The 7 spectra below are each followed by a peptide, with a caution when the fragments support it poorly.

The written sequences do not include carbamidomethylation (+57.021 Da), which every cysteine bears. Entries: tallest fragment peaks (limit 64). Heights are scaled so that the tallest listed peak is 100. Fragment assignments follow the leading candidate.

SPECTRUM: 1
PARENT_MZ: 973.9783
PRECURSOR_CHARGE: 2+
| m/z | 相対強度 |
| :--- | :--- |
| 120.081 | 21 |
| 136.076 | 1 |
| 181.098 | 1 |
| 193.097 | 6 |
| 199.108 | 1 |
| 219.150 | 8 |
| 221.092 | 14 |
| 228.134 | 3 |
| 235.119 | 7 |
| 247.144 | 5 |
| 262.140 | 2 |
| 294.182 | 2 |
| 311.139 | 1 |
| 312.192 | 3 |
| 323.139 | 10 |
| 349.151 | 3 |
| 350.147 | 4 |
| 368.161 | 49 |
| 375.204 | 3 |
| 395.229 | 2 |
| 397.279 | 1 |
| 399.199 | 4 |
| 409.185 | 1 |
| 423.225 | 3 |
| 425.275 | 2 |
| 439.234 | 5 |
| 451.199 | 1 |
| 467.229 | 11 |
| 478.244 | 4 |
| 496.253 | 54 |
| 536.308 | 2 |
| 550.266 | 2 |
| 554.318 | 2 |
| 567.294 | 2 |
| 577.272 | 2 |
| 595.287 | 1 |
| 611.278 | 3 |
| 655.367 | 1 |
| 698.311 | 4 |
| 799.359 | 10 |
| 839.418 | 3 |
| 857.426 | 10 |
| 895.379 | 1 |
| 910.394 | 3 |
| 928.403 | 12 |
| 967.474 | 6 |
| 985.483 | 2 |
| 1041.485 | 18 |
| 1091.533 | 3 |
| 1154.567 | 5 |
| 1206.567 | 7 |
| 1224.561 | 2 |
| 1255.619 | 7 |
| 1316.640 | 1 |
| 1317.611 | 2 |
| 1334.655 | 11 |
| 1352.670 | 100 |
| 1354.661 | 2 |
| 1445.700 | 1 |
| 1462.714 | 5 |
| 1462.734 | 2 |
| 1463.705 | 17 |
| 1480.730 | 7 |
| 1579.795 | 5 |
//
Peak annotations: y2+ 262.140 | y3+ 399.199 | y4+ 496.253 | y5+ 611.278 | y6+ 698.311 | y7+ 799.359 | y8+ 928.403 | y9+ 1041.485 | y10+ 1154.567 | y11+ 1255.619 | y12+ 1352.670 | y13+ 1480.730 | y14+ 1579.795 | b2+ 221.092 | b3+ 368.161 | b4+ 467.229 | b5+ 595.287 | y4-H2O+ 478.244 | y8-H2O+ 910.394 | y12-H2O+ 1334.655 | y13-H2O+ 1462.714 | y13-NH3+ 1463.705 | b3-H2O+ 350.147 | b5-H2O+ 577.272 | a2+ 193.097 | a4+ 439.234 | a5+ 567.294 | PT-H2O internal 181.098 | PT internal 199.108 | FV-CO internal 219.150 | VQ internal 228.134 | PH internal 235.119 | FV internal 247.144 | PTI-H2O internal 294.182 | YF internal 311.139 | PTI internal 312.192 | FVQ internal 375.204 | PTII internal 425.275 | PTIIE internal 554.318 | PTIIET internal 655.367 | immonium F 120.081 | immonium Y 136.076
Proposed sequence: GYFVQPTIIETSDPHDK
How sure: near certain, 99%
Mass error: -0.1 ppm; From protein: Multifunctional fusion protein (LOC113493698, A0A7E5VGP8); Stretches of unproven order: G1-Y2, D16-K17

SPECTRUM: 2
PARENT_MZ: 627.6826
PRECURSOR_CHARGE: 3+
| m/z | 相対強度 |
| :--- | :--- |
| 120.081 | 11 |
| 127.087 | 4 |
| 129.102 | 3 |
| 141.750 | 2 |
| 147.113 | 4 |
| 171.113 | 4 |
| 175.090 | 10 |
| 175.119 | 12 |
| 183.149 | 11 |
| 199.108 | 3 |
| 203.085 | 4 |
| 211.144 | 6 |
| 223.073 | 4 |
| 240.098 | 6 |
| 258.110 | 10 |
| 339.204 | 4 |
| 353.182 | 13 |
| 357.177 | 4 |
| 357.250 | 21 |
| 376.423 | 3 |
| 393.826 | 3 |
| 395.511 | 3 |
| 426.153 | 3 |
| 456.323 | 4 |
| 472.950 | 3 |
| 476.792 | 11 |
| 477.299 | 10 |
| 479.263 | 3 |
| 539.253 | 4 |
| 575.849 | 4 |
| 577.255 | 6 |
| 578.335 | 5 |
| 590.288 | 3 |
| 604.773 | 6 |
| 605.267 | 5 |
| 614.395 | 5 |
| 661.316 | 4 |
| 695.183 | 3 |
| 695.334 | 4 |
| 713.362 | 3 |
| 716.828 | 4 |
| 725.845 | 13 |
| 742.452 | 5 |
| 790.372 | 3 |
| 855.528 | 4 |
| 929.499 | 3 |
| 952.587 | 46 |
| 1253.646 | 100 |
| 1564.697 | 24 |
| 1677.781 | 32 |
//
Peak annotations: y1+ 147.113 | y3+ 357.250 | y4+ 456.323 | y6+ 614.395 | y7+ 742.452 | y8+ 855.528 | y9+ 952.587 | y9++ 476.792 | y11++ 575.849 | b2+ 258.110 | y1-H2O+ 129.102 | b2-H2O+ 240.098 | b3-H2O+ 353.182 | b7-H2O+ 713.362 | PLQ internal 339.204
Proposed sequence: EQLATTSPTPLQASVPLK
How sure: near certain, 99%
Mass error: +0.3 ppm; From protein: Homeobox protein cut-like (LOC113503083, A0A7E5WK19); Stretches of unproven order: E1-Q2, L3-S7, P8-T9, A13-S14, P16-L17

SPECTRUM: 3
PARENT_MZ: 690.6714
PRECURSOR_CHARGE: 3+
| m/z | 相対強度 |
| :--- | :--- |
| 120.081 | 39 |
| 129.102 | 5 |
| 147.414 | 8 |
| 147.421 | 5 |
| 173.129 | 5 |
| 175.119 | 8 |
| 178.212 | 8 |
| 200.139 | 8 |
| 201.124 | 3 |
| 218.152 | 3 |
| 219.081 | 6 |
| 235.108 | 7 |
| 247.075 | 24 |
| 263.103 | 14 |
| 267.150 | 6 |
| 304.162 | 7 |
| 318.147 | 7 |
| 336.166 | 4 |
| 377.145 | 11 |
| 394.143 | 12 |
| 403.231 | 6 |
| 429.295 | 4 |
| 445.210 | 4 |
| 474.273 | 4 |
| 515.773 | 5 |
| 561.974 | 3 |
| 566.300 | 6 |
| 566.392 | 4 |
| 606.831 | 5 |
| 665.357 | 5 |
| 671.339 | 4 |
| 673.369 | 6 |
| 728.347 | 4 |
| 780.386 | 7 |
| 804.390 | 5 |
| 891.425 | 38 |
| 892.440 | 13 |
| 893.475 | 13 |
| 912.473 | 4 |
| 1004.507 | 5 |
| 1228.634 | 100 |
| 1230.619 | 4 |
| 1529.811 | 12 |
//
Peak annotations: y2+ 218.152 | y4+ 403.231 | y6+ 665.357 | y7+ 780.386 | y8+ 893.475 | y9++ 515.773 | y10++ 566.300 | y11+ 1228.634 | y14+ 1529.811 | y16++ 912.473 | b2+ 247.075 | b3+ 394.143 | y1-H2O+ 129.102 | y2-H2O+ 200.139 | y2-NH3+ 201.124 | a2+ 219.081 | DF-CO internal 235.108 | DF internal 263.103 | PTH internal 336.166 | immonium F 120.081
Proposed sequence: MDFFTSIPTHIDYVGQAK
How sure: near certain, 99%
Mass error: -0.2 ppm; Stretches of unproven order: M1-D2, T5-I7, Y13-V14, G15-Q16, A17-K18

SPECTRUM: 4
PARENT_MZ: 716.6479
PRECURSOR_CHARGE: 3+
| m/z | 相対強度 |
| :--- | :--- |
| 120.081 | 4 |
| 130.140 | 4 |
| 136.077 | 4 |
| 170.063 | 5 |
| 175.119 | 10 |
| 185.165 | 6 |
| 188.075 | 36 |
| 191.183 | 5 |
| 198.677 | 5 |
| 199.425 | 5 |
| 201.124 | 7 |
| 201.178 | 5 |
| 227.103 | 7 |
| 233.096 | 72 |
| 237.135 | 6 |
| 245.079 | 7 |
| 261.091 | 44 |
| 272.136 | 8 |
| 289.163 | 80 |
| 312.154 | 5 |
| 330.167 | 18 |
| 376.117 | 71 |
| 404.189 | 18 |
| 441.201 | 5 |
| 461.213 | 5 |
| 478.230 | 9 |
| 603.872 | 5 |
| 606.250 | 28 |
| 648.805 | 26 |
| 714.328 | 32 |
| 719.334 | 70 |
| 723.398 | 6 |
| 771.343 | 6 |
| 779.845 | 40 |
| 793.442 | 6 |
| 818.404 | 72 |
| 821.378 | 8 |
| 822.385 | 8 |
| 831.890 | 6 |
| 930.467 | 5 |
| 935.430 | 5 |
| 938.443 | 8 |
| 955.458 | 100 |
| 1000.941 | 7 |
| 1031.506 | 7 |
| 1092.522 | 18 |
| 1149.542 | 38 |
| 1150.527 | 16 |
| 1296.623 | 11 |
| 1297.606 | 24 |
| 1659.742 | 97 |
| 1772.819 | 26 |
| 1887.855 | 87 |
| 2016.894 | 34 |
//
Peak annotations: y1+ 175.119 | y2+ 289.163 | y3+ 404.189 | y5+ 606.250 | y6+ 719.334 | y7+ 818.404 | y8+ 955.458 | y8++ 478.230 | y9+ 1092.522 | y10+ 1149.542 | y11+ 1296.623 | y11++ 648.805 | y12++ 714.328 | y13++ 779.845 | y14+ 1659.742 | y15+ 1772.819 | y16+ 1887.855 | y17+ 2016.894 | b2+ 261.091 | b3+ 376.117 | y2-NH3+ 272.136 | y8-NH3+ 938.443 | y13-NH3++ 771.343 | y14-H2O++ 821.378 | y16-H2O++ 935.430 | a2+ 233.096 | IS internal 201.124 | HV internal 237.135 | ED internal 245.079 | DLT-H2O internal 312.154 | DLT internal 330.167 | immonium F 120.081
Proposed sequence: MEDLTMMFGHHVISDDNR
How sure: near certain, 99%
Mass error: -0.7 ppm; From protein: Centrosomin isoform X1 (LOC113501081, A0A7E5WBV2); Stretches of unproven order: S14-D15

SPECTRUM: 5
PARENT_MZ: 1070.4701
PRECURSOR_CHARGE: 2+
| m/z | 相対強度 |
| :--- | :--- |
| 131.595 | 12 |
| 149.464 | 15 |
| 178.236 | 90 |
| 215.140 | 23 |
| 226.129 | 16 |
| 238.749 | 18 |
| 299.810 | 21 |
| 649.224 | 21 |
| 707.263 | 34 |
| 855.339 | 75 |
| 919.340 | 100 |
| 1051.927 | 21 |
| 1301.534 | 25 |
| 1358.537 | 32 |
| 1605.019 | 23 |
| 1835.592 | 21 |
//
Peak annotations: b5+ 707.263 | b7+ 919.340 | b11+ 1301.534 | b12+ 1358.537 | b7-CH4SO+ 855.339
Proposed sequence: NRM[+15.9949]ECPDPDGLGYEGLTLS
How sure: toss-up, 60%

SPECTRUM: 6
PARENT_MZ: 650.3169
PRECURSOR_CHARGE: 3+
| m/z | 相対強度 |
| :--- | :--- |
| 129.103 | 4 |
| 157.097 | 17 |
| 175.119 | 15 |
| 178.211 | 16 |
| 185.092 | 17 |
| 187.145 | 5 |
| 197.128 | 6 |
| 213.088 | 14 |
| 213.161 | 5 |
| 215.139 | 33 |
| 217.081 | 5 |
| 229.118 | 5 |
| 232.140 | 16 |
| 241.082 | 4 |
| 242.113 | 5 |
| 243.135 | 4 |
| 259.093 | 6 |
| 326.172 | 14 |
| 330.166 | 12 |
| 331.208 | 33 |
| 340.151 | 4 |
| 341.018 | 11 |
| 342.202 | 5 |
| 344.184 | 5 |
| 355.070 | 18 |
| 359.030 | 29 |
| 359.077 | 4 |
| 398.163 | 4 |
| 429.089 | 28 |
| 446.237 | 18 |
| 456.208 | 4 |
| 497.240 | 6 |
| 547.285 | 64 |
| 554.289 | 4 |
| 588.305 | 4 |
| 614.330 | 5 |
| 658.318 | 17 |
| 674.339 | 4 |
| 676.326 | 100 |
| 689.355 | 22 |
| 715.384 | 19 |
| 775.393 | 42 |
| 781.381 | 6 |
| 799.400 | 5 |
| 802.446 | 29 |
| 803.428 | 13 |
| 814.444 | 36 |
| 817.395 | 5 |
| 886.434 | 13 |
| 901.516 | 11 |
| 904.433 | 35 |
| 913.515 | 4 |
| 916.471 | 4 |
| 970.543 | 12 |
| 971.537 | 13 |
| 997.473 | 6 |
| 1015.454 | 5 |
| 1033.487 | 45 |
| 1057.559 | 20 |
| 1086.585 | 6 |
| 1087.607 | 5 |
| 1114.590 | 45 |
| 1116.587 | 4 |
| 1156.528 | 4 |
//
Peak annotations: y1+ 175.119 | y2+ 232.140 | y3+ 331.208 | y4+ 446.237 | y5+ 547.285 | y6+ 676.326 | y7+ 775.393 | y8+ 904.433 | y9+ 1033.487 | b2+ 243.135 | b3+ 344.184 | b8+ 817.395 | b9+ 916.471 | y6-H2O+ 658.318 | y8-H2O+ 886.434 | y9-H2O+ 1015.454 | b3-H2O+ 326.172 | b5-H2O+ 554.289 | b11-H2O+ 1156.528 | a2+ 215.139 | GV-CO internal 129.103 | GV internal 157.097 | DT internal 217.081 | LD internal 229.118 | EE-H2O internal 241.082 | EE internal 259.093 | TLD internal 330.166
Proposed sequence: EITLDTSGVEEVETDVGR
How sure: near certain, 99%
Mass error: +0.8 ppm; From protein: Ran GTPase-activating protein 1 isoform X1 (LOC113491648, A0A7E5V8A8); Stretches of unproven order: E1-I2, L4-G8

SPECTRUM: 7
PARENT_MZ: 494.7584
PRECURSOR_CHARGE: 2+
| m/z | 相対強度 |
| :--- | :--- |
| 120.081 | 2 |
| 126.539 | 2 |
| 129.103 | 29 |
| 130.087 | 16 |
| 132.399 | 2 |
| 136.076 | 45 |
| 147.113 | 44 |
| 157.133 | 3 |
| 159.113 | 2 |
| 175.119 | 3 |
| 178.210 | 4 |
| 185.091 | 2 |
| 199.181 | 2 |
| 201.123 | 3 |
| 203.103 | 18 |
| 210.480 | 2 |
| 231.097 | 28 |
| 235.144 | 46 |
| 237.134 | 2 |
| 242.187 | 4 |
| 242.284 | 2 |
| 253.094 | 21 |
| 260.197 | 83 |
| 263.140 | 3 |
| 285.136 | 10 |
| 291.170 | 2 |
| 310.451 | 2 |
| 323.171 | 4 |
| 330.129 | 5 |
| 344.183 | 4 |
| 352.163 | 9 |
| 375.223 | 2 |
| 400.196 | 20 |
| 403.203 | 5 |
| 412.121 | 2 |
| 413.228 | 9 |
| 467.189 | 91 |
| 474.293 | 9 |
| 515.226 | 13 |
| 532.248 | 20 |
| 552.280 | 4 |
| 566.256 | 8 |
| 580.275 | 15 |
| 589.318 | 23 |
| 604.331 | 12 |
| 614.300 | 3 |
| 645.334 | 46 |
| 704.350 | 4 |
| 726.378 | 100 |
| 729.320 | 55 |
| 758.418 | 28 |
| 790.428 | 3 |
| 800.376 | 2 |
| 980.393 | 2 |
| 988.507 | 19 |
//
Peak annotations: y1+ 147.113 | y2+ 260.197 | y3+ 375.223 | y4+ 474.293 | y5+ 589.318 | y6+ 726.378 | y7++ 413.228 | b2+ 263.140 | b3+ 400.196 | b4+ 515.226 | b5+ 614.300 | b6+ 729.320 | y1-H2O+ 129.103 | y1-NH3+ 130.087 | y2-H2O+ 242.187 | a2+ 235.144 | precursor+ 988.507 | VH internal 237.134 | HD internal 253.094 | DVD internal 330.129 | VHD internal 352.163 | HDVD internal 467.189 | immonium Y 136.076
Proposed sequence: YVHDVDIK
How sure: near certain, 99%
Mass error: -0.3 ppm; From protein: Phosphatidylinositol 4-phosphate 3-kinase C2 domain-containing subunit alpha isoform X1 (LOC113507614, A0A7E5X1F8); Stretches of unproven order: none

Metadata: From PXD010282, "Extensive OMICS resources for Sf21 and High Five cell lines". Species listed for the study: Spodoptera frugiperda and Trichoplusia ni. enzyme=trypsin. These are deconvoluted peaks, so an ion of higher charge, the precursor included, can appear at its 1+ m/z.